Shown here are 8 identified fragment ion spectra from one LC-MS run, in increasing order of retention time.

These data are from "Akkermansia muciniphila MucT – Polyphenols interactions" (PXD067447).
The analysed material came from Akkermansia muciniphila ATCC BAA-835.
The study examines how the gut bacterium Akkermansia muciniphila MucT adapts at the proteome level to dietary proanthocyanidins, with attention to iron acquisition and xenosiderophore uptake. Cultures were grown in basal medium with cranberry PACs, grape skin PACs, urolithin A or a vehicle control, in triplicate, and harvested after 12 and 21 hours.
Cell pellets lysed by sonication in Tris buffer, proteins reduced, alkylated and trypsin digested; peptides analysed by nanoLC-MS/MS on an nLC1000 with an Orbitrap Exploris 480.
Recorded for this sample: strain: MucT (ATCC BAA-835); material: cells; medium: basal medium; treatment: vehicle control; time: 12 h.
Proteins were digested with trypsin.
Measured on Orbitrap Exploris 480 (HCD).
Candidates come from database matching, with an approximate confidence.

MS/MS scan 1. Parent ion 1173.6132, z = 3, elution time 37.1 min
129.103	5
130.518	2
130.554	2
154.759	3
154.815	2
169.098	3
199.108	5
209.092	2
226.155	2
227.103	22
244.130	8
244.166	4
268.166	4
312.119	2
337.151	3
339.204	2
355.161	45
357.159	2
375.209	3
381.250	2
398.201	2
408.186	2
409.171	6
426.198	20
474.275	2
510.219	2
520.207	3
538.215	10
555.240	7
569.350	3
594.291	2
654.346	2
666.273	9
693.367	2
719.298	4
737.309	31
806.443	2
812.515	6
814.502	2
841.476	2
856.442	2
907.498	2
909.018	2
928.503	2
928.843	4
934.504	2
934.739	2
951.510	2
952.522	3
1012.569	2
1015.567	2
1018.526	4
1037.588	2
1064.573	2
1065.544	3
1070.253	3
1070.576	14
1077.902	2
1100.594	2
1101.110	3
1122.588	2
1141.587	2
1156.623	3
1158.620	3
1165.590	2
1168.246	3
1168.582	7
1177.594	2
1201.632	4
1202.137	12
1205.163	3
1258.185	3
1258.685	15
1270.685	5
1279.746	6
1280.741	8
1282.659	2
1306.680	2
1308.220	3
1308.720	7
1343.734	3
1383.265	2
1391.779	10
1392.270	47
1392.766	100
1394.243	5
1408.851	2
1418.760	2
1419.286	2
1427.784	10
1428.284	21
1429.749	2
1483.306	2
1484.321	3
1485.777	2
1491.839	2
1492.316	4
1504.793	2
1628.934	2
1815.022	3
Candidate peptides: {"[Gln->pyro-Glu]-QAEPEQAPAVISDATTIGEGYKPAVAEPKLVMPK": "high"}
Ions assigned: y2 = 244.166, y3 = 375.209, y4 = 474.275, y7 = 812.515, y12 = 1279.746, y17++ = 907.498, y21++ = 1100.594, y23++ = 1201.632, y24++ = 1258.185, b3 = 312.119, b4 = 409.171, b5 = 538.215, b6 = 666.273, b7 = 737.309, y1-H2O = 129.103, y2-H2O = 226.155, y28-NH3++ = 1418.760, b5-H2O = 520.207, b7-H2O = 719.298, a5 = 510.219, y12 isotope = 1280.741

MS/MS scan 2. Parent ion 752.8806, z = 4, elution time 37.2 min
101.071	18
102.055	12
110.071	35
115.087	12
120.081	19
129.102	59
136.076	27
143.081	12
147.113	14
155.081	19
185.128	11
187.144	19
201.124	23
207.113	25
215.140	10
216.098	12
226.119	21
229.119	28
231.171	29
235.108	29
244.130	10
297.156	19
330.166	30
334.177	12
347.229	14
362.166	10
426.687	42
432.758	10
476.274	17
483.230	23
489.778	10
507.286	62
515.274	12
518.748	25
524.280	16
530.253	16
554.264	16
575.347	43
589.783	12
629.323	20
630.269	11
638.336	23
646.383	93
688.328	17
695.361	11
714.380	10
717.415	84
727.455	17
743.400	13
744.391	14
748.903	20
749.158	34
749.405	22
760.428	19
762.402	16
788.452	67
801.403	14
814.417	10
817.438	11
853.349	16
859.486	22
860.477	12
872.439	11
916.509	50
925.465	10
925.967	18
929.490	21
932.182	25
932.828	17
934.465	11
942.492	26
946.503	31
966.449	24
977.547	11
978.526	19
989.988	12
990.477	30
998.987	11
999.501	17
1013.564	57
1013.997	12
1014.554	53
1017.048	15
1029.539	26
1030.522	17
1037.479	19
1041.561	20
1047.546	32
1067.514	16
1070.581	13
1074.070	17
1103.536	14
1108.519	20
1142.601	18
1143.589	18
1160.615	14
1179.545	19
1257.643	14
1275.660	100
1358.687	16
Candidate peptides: {"[Gln->pyro-Glu]-QSVASM[Oxidation]HEIAAALDKVTDEPGAAAAVETVK": "very high"}
Ions assigned: y1 = 147.113, y3 = 347.229, y4 = 476.274, y5 = 575.347, y6 = 646.383, y7 = 717.415, y8 = 788.452, y9 = 859.486, y10 = 916.509, y11 = 1013.564, y11++ = 507.286, y12 = 1142.601, y13 = 1257.643, y13++ = 629.323, y14 = 1358.687, y20++ = 978.526, y22++ = 1070.581, y1-H2O = 129.102, internal PGA = 226.119, internal PGAA = 297.156, internal VET = 330.166, Q immonium = 101.071, E immonium = 102.055, H immonium = 110.071
Probable co-eluting peptide: AYVKLANGETLDLV/2 at m/z 753.42, with y2 = 231.171, b2 = 235.108, b3 = 334.177, b9 = 946.503, b10 = 1047.546, b12 = 1275.660

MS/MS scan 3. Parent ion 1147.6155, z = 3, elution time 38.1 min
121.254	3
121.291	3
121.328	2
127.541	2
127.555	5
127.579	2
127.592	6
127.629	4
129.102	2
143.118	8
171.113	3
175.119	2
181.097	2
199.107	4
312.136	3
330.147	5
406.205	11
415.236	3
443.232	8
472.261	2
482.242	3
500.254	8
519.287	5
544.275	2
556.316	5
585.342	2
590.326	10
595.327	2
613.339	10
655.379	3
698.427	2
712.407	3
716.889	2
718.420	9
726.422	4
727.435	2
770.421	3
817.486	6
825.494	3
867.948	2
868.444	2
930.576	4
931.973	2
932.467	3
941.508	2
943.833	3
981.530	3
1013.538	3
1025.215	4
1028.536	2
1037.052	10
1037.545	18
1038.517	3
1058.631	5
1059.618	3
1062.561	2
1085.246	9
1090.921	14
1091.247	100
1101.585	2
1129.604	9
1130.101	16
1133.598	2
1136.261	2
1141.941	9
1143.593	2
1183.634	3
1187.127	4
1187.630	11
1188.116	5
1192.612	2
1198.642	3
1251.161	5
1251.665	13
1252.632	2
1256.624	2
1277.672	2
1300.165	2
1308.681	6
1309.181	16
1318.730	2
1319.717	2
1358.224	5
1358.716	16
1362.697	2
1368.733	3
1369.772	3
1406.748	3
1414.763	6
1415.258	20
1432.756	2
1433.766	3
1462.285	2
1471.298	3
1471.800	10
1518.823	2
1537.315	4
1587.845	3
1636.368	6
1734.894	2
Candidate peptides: {"GIPTMILVDKDGKPIQSSQNMEQLVKAIGSSR": "very high"}
Ions assigned: y1 = 175.119, y4 = 406.205, y5 = 519.287, y6 = 590.326, y7 = 718.420, y8 = 817.486, y9 = 930.576, y10 = 1058.631, y12 = 1318.730, y13 = 1432.756, y13++ = 716.889, y16 = 1734.894, y16++ = 867.948, y17++ = 931.973, y19++ = 1037.052, y21++ = 1129.604, y22++ = 1187.127, y23++ = 1251.161, y24++ = 1308.681, y25++ = 1358.224, y26++ = 1414.763, y27++ = 1471.298, b2 = 171.113, b5 = 500.254, b6 = 613.339, b7 = 726.422, b8 = 825.494, b11 = 1183.634, y11-H2O++ = 585.342, y19-NH3++ = 1028.536, y24-NH3++ = 1300.165, y27-H2O++ = 1462.285, b5-H2O = 482.242, b6-H2O = 595.327, a2 = 143.118, a5 = 472.261, a7 = 698.427, precursor-NH3+++ = 1141.941, internal PTM-H2O = 312.136, internal PTM = 330.147, internal IPTM = 443.232, internal PTMIL = 556.316, y16++ isotope = 868.444, y17++ isotope = 932.467, y19++ isotope = 1037.545, y21++ isotope = 1130.101, y23++ isotope = 1251.665, y24++ isotope = 1309.181, y26++ isotope = 1415.258, y13 isotope = 1433.766, y27++ isotope = 1471.800

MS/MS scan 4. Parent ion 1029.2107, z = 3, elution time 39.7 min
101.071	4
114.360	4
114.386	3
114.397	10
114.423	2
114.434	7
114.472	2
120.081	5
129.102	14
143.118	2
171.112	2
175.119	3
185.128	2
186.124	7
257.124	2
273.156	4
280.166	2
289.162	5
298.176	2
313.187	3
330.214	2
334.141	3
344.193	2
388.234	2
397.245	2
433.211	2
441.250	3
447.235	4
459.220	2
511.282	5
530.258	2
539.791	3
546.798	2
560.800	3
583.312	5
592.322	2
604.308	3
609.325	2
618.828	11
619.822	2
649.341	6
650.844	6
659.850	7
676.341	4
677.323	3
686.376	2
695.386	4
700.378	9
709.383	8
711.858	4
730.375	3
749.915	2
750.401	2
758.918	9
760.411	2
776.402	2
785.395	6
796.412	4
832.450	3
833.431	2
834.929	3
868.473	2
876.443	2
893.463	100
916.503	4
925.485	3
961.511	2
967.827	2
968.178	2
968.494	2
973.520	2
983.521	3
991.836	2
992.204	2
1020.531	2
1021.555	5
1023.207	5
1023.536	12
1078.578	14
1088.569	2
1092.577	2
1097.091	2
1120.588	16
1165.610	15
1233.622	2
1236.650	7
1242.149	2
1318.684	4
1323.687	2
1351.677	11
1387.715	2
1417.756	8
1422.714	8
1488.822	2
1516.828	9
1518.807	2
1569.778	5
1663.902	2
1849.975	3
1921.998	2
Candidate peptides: {"LAQQYGVRGFPTVVFADASGKPFGGFVGGR": "very high"}
Ions assigned: y1 = 175.119, y3 = 289.162, y4 = 388.234, y6 = 592.322, y7 = 649.341, y8 = 796.412, y9 = 893.463, y9++ = 447.235, y10 = 1021.555, y10++ = 511.282, y11 = 1078.578, y11++ = 539.791, y12 = 1165.610, y12++ = 583.312, y13 = 1236.650, y13++ = 618.828, y14 = 1351.677, y14++ = 676.341, y15 = 1422.714, y15++ = 711.858, y16 = 1569.778, y16++ = 785.395, y17++ = 834.929, y20++ = 983.521, y28+++ = 967.827, b2 = 185.128, b3 = 313.187, b4 = 441.250, b5 = 604.308, b8 = 916.503, b9 = 973.520, b10 = 1120.588, b10++ = 560.800, b11++ = 609.325, b12 = 1318.684, b12++ = 659.850, b13 = 1417.756, b13++ = 709.383, b14 = 1516.828, b14++ = 758.918, b15 = 1663.902, b15++ = 832.450, b17 = 1849.975, b17++ = 925.485, y9-NH3 = 876.443, b12-H2O++ = 650.844, b13-H2O++ = 700.378, b14-H2O++ = 749.915, b14-NH3++ = 750.401, b21-NH3++ = 1088.569, precursor-H2O+++ = 1023.207, precursor-NH3+++ = 1023.536, internal GK = 186.124, internal QQ = 257.124, internal SGK = 273.156, internal PTV-H2O = 280.166, internal PTV = 298.176, internal FAD = 334.141, internal ASGK = 344.193, internal PTVV = 397.245, internal VFAD = 433.211, Q immonium = 101.071, F immonium = 120.081

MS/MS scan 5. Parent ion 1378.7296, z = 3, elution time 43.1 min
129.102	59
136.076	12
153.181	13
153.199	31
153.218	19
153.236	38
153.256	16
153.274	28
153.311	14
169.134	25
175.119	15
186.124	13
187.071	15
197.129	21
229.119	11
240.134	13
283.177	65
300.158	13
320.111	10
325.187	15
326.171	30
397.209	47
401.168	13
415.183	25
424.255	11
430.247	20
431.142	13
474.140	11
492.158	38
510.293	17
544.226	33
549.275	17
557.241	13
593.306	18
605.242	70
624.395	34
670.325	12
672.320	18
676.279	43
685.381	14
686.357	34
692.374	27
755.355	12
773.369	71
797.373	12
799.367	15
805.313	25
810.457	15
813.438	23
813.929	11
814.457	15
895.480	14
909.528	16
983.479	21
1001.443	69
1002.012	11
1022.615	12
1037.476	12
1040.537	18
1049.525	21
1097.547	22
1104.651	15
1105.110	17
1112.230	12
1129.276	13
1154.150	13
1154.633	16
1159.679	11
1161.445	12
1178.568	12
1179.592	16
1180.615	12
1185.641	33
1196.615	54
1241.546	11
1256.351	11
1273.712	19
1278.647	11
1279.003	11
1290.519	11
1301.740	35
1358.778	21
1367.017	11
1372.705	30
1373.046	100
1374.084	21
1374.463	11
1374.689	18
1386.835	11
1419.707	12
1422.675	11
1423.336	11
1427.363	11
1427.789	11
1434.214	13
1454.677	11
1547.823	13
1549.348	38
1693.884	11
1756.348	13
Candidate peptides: {"STLYDGLTGEPFHNPVVVGQTYMLKLNHLVADKIHAR": "high"}
Ions assigned: y1 = 175.119, y5 = 624.395, y7 = 810.457, y8 = 909.528, y9 = 1022.615, y10 = 1159.679, y11 = 1273.712, y20++ = 1154.150, y23++ = 1301.740, y24++ = 1358.778, y27++ = 1549.348, b10 = 1037.476, b25++ = 1374.689, y12-NH3++ = 685.381, b19-H2O++ = 983.479, b22-H2O++ = 1179.592, precursor-H2O+++ = 1372.705, precursor-NH3+++ = 1373.046, Y immonium = 136.076

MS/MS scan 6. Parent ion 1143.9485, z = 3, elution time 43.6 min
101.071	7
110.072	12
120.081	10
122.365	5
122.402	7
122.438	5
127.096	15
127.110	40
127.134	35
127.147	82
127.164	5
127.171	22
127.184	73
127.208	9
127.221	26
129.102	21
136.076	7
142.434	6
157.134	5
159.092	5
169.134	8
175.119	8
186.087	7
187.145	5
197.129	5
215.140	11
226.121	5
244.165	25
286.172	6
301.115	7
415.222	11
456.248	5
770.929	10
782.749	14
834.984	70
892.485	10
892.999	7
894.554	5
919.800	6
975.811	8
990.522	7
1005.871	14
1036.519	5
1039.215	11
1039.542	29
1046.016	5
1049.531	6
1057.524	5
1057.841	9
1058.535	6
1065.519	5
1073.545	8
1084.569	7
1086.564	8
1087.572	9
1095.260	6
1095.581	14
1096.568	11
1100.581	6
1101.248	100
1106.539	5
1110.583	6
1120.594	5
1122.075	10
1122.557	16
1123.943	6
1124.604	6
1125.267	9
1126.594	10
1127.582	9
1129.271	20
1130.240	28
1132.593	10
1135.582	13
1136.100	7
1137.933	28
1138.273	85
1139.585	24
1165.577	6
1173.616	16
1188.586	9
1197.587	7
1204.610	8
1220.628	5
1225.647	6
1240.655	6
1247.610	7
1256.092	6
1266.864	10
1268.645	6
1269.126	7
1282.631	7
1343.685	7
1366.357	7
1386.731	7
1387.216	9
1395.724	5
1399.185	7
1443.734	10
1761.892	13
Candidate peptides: {"TLAEILSGAIDRNYEDSVVFGREGLVGPRPAK": "high"}
Ions assigned: y9 = 894.554, y16++ = 834.984, y17++ = 892.485, y20++ = 1095.581, y21++ = 1173.616, b2 = 215.140, b3 = 286.172, b4 = 415.222, b11 = 1084.569, b16 = 1761.892, b23++ = 1268.645, y1-H2O = 129.102, y20-H2O++ = 1086.564, y26-NH3++ = 1386.731, b2-H2O = 197.129, a2 = 187.145, precursor-H2O+++ = 1137.933, precursor-NH3+++ = 1138.273, F immonium = 120.081, Y immonium = 136.076

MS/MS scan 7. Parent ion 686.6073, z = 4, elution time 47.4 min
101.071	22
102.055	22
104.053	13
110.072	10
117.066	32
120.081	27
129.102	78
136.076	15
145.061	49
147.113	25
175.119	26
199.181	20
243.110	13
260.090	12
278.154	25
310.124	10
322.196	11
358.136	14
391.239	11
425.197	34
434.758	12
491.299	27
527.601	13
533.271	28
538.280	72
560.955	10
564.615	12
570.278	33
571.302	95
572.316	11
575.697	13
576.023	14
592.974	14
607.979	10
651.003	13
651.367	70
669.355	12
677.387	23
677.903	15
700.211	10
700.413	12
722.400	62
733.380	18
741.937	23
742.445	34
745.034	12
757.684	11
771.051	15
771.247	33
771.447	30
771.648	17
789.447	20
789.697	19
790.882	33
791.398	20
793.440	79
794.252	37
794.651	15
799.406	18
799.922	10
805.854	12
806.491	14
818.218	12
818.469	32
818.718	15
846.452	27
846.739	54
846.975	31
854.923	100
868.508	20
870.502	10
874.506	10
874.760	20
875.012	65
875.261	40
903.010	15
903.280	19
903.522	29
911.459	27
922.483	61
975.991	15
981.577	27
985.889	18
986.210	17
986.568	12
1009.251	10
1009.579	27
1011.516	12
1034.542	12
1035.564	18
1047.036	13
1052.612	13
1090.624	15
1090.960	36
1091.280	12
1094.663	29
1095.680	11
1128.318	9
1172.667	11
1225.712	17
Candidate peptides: {"RKYSQEELKTMADQLEAALICFR": "very high"}
Ions assigned: y1 = 175.119, y3 = 425.197, y4 = 538.280, y5 = 651.367, y6 = 722.400, y7 = 793.440, y8 = 922.483, y9 = 1035.564, y14++ = 791.398, b8 = 1034.542, b12++ = 733.380, b13++ = 790.882, b13+++ = 527.601, b14++ = 854.923, b14+++ = 570.278, b15++ = 911.459, b15+++ = 607.979, b16++ = 975.991, b16+++ = 651.003, b17++ = 1011.516, b18++ = 1047.036, Q immonium = 101.071, E immonium = 102.055, M immonium = 104.053, F immonium = 120.081, Y immonium = 136.076

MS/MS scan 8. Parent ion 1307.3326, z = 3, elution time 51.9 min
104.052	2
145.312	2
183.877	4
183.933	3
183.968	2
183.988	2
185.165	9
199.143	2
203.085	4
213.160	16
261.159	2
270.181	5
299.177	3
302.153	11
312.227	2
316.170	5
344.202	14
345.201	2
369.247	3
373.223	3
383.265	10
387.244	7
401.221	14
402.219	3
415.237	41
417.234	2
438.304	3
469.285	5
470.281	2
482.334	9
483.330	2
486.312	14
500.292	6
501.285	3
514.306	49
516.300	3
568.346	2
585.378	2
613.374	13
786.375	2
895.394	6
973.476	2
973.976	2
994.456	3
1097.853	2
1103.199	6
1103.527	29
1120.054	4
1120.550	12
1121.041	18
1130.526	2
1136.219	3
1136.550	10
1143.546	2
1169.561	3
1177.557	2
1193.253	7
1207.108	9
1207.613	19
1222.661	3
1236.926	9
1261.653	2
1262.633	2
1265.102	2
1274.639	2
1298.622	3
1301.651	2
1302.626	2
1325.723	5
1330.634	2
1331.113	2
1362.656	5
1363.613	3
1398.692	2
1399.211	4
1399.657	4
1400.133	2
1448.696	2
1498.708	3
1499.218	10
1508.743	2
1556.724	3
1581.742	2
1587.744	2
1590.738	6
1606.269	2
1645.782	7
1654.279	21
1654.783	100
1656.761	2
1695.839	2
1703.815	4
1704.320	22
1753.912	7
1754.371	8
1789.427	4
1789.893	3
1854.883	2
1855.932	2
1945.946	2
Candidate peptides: {"VLMAVVPVDTVHMDVRPDTAEGFDALRSLAEYFQK": "high"}
Ions assigned: y11 = 1325.723, y17 = 1945.946, y17++ = 973.476, y21++ = 1207.108, y24++ = 1398.692, y26++ = 1498.708, y29++ = 1654.279, y30++ = 1703.815, b2 = 213.160, b3 = 344.202, b4 = 415.237, b5 = 514.306, b6 = 613.374, y29-NH3++ = 1645.782, a2 = 185.165, a4 = 387.244, a5 = 486.312, a6 = 585.378, precursor-NH3+++ = 1301.651, internal AVV = 270.181, internal MAV = 302.153, internal LMA = 316.170, internal MAVV = 401.221, M immonium = 104.052, y17++ isotope = 973.976, y21++ isotope = 1207.613, y26++ isotope = 1499.218